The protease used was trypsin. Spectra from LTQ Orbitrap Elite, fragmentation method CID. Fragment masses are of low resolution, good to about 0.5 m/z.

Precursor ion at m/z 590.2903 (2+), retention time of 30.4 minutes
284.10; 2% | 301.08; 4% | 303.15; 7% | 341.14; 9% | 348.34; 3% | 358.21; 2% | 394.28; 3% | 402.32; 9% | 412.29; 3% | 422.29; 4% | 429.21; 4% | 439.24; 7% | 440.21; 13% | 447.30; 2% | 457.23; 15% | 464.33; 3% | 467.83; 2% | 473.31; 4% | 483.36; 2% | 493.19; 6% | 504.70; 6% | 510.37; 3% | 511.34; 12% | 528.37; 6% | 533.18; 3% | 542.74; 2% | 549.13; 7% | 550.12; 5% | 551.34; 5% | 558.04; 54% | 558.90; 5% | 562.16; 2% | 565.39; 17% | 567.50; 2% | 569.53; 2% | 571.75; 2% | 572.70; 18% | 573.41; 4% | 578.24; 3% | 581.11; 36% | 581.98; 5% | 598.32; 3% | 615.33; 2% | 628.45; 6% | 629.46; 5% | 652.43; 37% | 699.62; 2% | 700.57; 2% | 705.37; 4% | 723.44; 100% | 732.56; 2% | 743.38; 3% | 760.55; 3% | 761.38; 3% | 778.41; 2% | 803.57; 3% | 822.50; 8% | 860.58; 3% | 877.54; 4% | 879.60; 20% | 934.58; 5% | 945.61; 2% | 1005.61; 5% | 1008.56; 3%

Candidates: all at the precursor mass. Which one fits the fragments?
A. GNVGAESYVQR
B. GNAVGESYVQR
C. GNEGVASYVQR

The answer is GNEGVASYVQR, option C.

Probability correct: 99%
Fragment ions: 723.44 (y6); 652.43 (y5); 581.11 (precursor-H2O^2); 879.60 (y8); 565.39 (y4); 457.23 (b5); 440.21 (b5-NH3); 511.34 (b6-NH3); 341.14 (b4-NH3); 402.32 (y3); 822.50 (y7); 439.24 (b5-H2O); 528.37 (b6); 1005.61 (b10); 877.54 (b9); 705.37 (y6-H2O); 598.32 (b7-NH3); 510.37 (b6-H2O); 1008.56 (y9); 284.10 (b3-NH3); 615.33 (b7); 778.41 (b8); 358.21 (b4)